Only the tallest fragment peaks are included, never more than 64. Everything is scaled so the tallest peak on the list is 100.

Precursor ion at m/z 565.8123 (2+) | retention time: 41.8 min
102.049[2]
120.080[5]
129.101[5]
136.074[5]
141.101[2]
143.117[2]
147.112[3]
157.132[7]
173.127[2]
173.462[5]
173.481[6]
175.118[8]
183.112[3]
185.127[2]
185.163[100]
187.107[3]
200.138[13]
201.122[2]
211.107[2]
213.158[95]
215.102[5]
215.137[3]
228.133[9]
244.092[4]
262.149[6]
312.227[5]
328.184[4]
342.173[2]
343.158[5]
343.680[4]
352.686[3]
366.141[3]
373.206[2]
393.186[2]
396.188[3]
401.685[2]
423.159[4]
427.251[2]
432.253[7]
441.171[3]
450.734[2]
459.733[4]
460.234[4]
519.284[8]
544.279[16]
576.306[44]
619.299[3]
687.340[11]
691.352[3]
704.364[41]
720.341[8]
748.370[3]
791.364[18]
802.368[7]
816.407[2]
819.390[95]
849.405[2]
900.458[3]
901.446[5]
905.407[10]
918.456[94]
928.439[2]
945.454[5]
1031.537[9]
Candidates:
#1 VLVDQGSGLSR (99%)
Formula: C47H83N15O17; Calculated mass: 1129.6091 Da; Mass error: +0.8 ppm; Bond coverage: 9 of 10; Order taken from the database: G8-L9
Fragment assignments:
mz,ion
175.118,y_1 +R
262.149,y_2 +S
432.253,y_4 +GL
519.284,y_5 +S
576.306,y_6 +G
704.364,y_7 +Q
352.686,y_7++
819.390,y_8 +D
918.456,y_9 +V
459.733,y_9++
1031.537,y_10 +L
213.158,b_2 +VL
312.227,b_3 +V
427.251,b_4 +D
687.340,y_7-NH3
343.680,y_7-H2O++
802.368,y_8-NH3
401.685,y_8-NH3++
185.163,a_2
173.127,internal LS-CO
183.112,internal LS-H2O
187.107,internal VD-CO
201.122,internal LS
215.102,internal VD
244.092,internal DQ
328.184,internal LVD
343.158,internal VDQ
460.234,y_9++ iso1

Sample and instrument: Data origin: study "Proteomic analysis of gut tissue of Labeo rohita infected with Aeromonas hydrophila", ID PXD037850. Species of origin: Labeo rohita. Sample conditions: material: intestine tissue; treatment: vehicle (PBS injection); time: 48 hours post infection. Proteolysis: trypsin. MS instrument: Orbitrap Fusion | fragmentation: HCD.